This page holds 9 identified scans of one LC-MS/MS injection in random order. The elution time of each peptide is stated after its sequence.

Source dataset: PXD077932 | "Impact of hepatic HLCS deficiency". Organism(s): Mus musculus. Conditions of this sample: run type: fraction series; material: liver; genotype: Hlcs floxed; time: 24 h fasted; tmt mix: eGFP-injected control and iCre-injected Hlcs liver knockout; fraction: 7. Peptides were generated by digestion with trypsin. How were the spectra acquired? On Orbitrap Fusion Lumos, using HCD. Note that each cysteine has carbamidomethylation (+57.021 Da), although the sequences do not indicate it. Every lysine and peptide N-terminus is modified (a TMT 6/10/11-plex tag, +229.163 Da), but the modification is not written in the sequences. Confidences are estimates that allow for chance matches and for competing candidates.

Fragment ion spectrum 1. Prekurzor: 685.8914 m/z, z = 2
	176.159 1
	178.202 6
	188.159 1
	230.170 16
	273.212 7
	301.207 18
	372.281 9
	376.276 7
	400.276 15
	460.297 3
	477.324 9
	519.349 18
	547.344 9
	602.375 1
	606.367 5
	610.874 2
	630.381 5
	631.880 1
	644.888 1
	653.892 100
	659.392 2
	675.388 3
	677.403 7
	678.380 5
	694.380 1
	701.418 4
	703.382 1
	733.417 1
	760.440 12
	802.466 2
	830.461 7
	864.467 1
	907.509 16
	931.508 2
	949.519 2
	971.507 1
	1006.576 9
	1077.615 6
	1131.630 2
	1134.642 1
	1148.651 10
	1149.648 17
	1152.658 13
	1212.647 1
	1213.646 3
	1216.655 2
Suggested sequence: AVFM[Oxidation]AETK
Estimated confidence: very high, 99%
Fragment matches: cleaved tag (230.170), a1 (273.212), b1 (301.207), a2 (372.281), y1 (376.276), b2 (400.276), y2-NH3 (460.297), y2 (477.324), a3 (519.349), b3 (547.344), y3 (606.367), b4-CH4SO (630.381), precursor-CH4SO^2 (653.892), y4-H2O (659.392), y4 (677.403), b4 (694.380), b5-CH4SO (701.418), y5-CH4SO (760.440), b6-CH4SO (830.461), y6-CH4SO (907.509), b7-CH4SO (931.508), y6 (971.507), y7-CH4SO (1006.576)
tR = 45.0 min

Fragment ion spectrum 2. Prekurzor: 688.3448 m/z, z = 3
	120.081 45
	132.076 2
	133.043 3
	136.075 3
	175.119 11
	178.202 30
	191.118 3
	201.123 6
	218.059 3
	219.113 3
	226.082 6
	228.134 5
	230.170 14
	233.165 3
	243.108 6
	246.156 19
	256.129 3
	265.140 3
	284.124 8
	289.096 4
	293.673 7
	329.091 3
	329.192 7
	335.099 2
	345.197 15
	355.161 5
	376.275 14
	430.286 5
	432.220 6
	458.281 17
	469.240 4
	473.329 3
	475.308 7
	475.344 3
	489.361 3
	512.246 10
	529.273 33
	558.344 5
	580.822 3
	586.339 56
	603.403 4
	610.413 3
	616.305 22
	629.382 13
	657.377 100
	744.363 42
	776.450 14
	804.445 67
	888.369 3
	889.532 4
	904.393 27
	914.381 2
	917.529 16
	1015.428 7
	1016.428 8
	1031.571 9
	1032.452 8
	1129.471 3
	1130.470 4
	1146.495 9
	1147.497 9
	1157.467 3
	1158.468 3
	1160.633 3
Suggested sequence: DIQAFLNQCGASPGEAR
Estimated confidence: very high, 99%
Fragment matches: immonium F (120.081), immonium C(cam) (133.043), y1 (175.119), internal AF-CO (191.118), internal CG (218.059), internal AF (219.113), internal LN (228.134), cleaved tag (230.170), internal NQ (243.108), y2 (246.156), internal ASP (256.129), y5^2 (265.140), internal PGE (284.124), internal QC (289.096), b1 (345.197), internal PGEA (355.161), a2 (430.286), y4 (432.220), b2 (458.281), y5-NH3 (512.246), y5 (529.273), a3 (558.344), b3 (586.339), y6 (616.305), a4 (629.382), b4 (657.377), y8 (744.363), a5 (776.450), b5 (804.445), a6 (889.532), y9 (904.393), b6 (917.529), y10-NH3 (1015.428), y10-NH3 isotope (1016.428), b7 (1031.571), y10 (1032.452), y11-NH3 (1129.471), y11 (1146.495), y11 isotope (1147.497)
tR = 61.4 min

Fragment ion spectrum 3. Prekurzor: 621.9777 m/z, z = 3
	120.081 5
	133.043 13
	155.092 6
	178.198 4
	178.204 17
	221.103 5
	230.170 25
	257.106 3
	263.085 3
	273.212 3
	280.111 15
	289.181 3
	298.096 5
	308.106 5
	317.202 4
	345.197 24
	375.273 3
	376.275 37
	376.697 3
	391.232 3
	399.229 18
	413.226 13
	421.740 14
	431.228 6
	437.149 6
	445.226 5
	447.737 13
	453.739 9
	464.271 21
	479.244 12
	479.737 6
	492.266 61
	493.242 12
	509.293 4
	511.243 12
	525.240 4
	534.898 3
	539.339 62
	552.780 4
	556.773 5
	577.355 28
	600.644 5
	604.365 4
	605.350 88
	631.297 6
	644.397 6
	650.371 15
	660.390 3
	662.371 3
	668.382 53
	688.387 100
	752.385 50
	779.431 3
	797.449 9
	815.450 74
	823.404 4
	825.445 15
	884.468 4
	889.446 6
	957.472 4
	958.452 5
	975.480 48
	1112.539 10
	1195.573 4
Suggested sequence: DFIM[Oxidation]HCFEYK
Estimated confidence: very high, 99%
Fragment matches: immonium F (120.081), immonium C(cam) (133.043), cleaved tag (230.170), internal CF-CO (280.111), internal HC (298.096), internal CF (308.106), a1 (317.202), b1 (345.197), y1 (376.275), internal CFE (437.149), b5^2 (445.226), a2 (464.271), b2 (492.266), b6^2 (525.240), y2 (539.339), y6^2 (556.773), a3 (577.355), precursor-CH4SO^3 (600.644), b3 (605.350), y3-H2O (650.371), y3 (668.382), b4-CH4SO (688.387), b4 (752.385), y4 (815.450), b5-CH4SO (825.445), b5 (889.446), y5-H2O (957.472), y5-NH3 (958.452), y5 (975.480), y6 (1112.539), y7-CH4SO (1195.573)
tR = 58.1 min

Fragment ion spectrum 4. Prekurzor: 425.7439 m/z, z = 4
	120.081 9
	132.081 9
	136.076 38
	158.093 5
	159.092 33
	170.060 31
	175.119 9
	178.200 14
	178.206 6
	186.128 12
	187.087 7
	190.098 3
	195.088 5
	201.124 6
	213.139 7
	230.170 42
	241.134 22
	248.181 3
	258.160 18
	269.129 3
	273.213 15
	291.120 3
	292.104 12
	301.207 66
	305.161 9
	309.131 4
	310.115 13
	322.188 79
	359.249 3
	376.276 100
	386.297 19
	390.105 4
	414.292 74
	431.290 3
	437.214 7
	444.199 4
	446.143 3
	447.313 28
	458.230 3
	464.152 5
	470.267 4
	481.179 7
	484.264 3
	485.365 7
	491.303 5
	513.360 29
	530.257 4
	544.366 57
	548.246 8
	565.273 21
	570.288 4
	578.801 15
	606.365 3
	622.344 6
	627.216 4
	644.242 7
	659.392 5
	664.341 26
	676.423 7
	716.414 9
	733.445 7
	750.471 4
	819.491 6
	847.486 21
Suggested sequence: ALVYGNHGDPAK
Estimated confidence: very high, 99%
Fragment matches: immonium Y (136.076), internal HG (195.088), cleaved tag (230.170), a1 (273.213), b1 (301.207), internal GNH (309.131), internal HGD (310.115), y1-NH3 (359.249), y1 (376.276), a2 (386.297), b2 (414.292), y2 (447.313), y7^2 (484.264), a3 (485.365), b3 (513.360), y3 (544.366), b9-NH3^2 (570.288), b9^2 (578.801), y4 (659.392), b4 (676.423), y5 (716.414), b5 (733.445), a6 (819.491), b6 (847.486)
tR = 37.0 min

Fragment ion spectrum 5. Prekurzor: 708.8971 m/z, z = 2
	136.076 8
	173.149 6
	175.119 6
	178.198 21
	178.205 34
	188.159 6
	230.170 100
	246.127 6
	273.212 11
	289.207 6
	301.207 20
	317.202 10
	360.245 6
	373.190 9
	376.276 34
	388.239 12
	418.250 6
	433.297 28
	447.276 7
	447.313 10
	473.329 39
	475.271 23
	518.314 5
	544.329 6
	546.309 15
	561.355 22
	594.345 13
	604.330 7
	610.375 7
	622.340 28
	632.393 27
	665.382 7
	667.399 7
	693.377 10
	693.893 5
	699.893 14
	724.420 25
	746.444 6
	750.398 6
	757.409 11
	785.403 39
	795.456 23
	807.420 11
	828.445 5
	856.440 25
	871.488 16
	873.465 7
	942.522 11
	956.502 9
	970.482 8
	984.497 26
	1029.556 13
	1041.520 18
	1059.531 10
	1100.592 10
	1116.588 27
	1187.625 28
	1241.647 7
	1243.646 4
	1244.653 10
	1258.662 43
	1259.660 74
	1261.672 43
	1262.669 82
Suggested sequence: ASSFYAQGK
Estimated confidence: very high, 99%
Fragment matches: immonium Y (136.076), cleaved tag (230.170), a1 (273.212), b1 (301.207), a2 (360.245), y1 (376.276), b2 (388.239), y2 (433.297), a3 (447.276), b3 (475.271), y3-NH3 (544.329), y3 (561.355), a4 (594.345), b4-H2O (604.330), b4 (622.340), y4 (632.393), precursor-H2O^2 (699.893), a5 (757.409), b5 (785.403), y5 (795.456), a6 (828.445), b6 (856.440), y6 (942.522), a7 (956.502), b7 (984.497), y7 (1029.556), b8 (1041.520), y8 (1116.588)
tR = 42.6 min

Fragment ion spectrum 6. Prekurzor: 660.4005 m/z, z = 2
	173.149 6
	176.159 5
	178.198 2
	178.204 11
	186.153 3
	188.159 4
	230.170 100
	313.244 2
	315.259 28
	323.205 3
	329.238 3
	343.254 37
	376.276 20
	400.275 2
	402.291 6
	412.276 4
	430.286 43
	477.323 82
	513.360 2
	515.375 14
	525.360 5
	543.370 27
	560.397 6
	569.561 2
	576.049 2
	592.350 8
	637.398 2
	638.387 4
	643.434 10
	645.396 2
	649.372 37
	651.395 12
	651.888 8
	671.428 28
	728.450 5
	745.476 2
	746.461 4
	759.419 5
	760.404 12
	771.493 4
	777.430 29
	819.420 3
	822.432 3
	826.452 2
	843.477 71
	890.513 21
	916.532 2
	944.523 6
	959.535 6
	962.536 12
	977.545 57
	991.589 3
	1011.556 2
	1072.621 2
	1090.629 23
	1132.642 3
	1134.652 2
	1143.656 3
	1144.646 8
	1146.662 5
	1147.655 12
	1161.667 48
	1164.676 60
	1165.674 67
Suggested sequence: LSLQGDTK
Estimated confidence: very high, 99%
Fragment matches: cleaved tag (230.170), a1 (315.259), b1 (343.254), y1 (376.276), a2 (402.291), b2-H2O (412.276), b2 (430.286), y2 (477.323), a3 (515.375), b3-H2O (525.360), b3 (543.370), y3 (592.350), a4 (643.434), y4 (649.372), precursor-H2O^2 (651.395), precursor-NH3^2 (651.888), b4 (671.428), b5 (728.450), y5-H2O (759.419), y5-NH3 (760.404), y5 (777.430), b6-NH3 (826.452), b6 (843.477), y6 (890.513), a7 (916.532), b7 (944.523), y7-H2O (959.535), y7 (977.545)
tR = 47.0 min

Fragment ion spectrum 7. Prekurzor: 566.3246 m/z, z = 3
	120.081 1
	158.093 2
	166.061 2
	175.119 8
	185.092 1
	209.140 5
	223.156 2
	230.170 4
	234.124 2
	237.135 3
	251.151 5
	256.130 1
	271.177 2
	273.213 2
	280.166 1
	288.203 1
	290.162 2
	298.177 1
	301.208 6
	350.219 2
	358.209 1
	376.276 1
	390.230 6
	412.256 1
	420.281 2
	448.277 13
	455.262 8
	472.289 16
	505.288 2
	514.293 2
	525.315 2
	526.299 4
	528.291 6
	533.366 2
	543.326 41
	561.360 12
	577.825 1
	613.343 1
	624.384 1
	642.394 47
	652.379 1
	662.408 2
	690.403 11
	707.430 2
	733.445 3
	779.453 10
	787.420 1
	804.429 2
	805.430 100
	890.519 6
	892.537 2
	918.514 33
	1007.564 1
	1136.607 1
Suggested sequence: AFLEDLHVAPSLR
Estimated confidence: very high, 99%
Fragment matches: immonium F (120.081), y1-NH3 (158.093), y1 (175.119), internal PS (185.092), internal HV-CO (209.140), internal LH-CO (223.156), cleaved tag (230.170), internal HV (237.135), internal LH (251.151), internal APS (256.130), y2-NH3 (271.177), a1 (273.213), internal PSL-H2O (280.166), y2 (288.203), internal PSL (298.177), b1 (301.208), internal LHV (350.219), y3-NH3 (358.209), y7^2 (390.230), a2 (420.281), b2 (448.277), y4-NH3 (455.262), y4 (472.289), y5-H2O (525.315), y5-NH3 (526.299), b7^2 (528.291), a3 (533.366), y5 (543.326), b3 (561.360), b8^2 (577.825), b9^2 (613.343), y6-H2O (624.384), y6 (642.394), a4 (662.408), b4 (690.403), y7 (779.453), b5-H2O (787.420), b5 (805.430), a6 (890.519), y8 (892.537), b6 (918.514), y9 (1007.564), y10 (1136.607)
tR = 63.7 min

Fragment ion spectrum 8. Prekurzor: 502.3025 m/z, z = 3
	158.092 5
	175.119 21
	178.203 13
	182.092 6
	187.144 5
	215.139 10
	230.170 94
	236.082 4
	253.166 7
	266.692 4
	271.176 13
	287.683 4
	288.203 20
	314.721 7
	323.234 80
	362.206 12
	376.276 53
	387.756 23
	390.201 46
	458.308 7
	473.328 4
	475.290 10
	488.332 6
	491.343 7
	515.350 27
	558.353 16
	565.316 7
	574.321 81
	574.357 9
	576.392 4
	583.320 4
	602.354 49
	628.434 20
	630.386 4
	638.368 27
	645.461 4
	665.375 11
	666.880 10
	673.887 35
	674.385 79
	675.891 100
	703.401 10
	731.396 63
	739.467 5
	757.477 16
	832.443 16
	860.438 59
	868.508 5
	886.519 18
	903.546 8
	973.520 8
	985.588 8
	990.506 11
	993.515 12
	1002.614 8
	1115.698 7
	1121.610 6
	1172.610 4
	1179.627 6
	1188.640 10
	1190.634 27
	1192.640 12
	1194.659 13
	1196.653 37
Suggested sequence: CLVEELRK
Estimated confidence: very high, 99%
Fragment matches: cleaved tag (230.170), y2^2 (266.692), y3-NH3^2 (314.721), y3^2 (323.234), a1 (362.206), y1 (376.276), y4^2 (387.756), b1 (390.201), a2 (475.290), y2-NH3 (515.350), y7^2 (558.353), b7^2 (565.316), a3 (574.357), b3 (602.354), y3-NH3 (628.434), y3 (645.461), a4 (703.401), b4 (731.396), y4-NH3 (757.477), a5 (832.443), b5 (860.438), y5-NH3 (886.519), y5 (903.546), b6 (973.520), y6-NH3 (985.588), y6 (1002.614), y7 (1115.698)
tR = 51.3 min

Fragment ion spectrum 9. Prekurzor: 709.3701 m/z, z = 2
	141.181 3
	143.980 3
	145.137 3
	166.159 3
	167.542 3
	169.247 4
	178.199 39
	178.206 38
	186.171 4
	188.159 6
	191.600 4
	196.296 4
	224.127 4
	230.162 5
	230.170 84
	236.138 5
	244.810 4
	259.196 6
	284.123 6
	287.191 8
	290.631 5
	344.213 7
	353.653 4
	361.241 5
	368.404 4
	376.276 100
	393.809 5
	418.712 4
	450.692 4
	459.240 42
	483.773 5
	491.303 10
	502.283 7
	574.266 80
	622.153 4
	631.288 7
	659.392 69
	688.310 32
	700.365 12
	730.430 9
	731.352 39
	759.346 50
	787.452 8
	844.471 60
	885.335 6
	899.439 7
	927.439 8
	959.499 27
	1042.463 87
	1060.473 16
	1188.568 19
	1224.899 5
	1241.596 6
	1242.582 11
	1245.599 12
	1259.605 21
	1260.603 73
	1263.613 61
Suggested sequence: GGDDGGAPADK
Estimated confidence: very high, 99%
Fragment matches: cleaved tag (230.170), a1 (259.196), internal PAD (284.123), b1 (287.191), b2 (344.213), y1 (376.276), b3 (459.240), y2 (491.303), b4 (574.266), b5 (631.288), y4 (659.392), b6 (688.310), precursor-H2O^2 (700.365), y5 (730.430), a7 (731.352), b7 (759.346), y6 (787.452), y7 (844.471), a9 (899.439), b9 (927.439), y8 (959.499), b10 (1042.463)
tR = 22.3 min